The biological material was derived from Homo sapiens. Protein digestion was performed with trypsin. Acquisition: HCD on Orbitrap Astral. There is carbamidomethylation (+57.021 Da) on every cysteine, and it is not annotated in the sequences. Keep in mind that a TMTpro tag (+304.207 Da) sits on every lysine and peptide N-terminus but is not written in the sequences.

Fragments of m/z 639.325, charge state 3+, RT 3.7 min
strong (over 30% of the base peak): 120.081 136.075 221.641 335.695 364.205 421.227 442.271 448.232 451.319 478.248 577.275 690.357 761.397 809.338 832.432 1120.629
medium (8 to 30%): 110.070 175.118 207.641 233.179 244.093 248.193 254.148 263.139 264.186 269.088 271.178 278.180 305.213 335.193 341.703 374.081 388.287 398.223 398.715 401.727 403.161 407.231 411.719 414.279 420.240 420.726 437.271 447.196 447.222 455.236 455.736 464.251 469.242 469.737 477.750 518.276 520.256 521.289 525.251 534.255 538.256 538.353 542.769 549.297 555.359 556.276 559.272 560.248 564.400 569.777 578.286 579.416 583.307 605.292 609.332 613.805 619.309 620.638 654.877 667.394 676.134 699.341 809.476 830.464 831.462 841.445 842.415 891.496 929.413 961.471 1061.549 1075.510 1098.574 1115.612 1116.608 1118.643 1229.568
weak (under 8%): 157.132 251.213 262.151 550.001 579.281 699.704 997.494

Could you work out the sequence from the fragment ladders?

The precursor sits at m/z 639.325 with charge 3+, so the neutral mass is 1914.953 Da.

Starting from water plus a proton (19.018), the y series reads from the C-terminus:
y1 175.118: +156.100 = R
y3 448.232: +273.114 = possibly C(+57.02) + L/I, or S + W
y4 577.275: +129.043 = E
y5 690.357: +113.082 = L/I
y6 761.397: +71.040 = A
y7 832.432: +71.035 = A
y8 961.471: +129.039 = E
y9 1075.510: +114.039 = N
MH+ exceeds the last y ion by 840.45, corresponding to residues not identified by this step

b ions read from the N-terminal end; the starting point is a proton (1.007):
b1 442.271: +441.264 = H with the terminal +304.21
b2 555.359: +113.088 = L/I
b 841.445: +286.086 = residues not identified by this step

These steps get as far as HL[286.086]NEAALE[273.114]R, leaving the gaps open. Any L could be I.

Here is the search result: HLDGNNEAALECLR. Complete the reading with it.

286.086: DGN, 286.091 by calculation
273.114: C[Carbamidomethyl]L, 273.115 by calculation
The peptide's calculated mass is 1914.954 Da.

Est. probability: 99%
Fragment matches: y1 = 175.118, y3 = 448.232, y4 = 577.275, y5 = 690.357, y6 = 761.397, y7 = 832.432, y8 = 961.471, y9 = 1075.510, y9++ = 538.256, b1 = 442.271, b1++ = 221.641, b2 = 555.359, b2++ = 278.180, b3++ = 335.695, b4++ = 364.205, b5 = 841.445, b5++ = 421.227, b6++ = 478.248, b7++ = 542.769, b8++ = 578.286, b9++ = 613.805, y2-NH3 = 271.178, y4-NH3 = 560.248, b6-H2O++ = 469.242, b6-NH3++ = 469.737, b7-NH3++ = 534.255, b8-NH3++ = 569.777, b9-NH3++ = 605.292, a1 = 414.279, int NE = 244.093, int LEC = 403.161, imm(H) = 110.070, whole tag = 305.213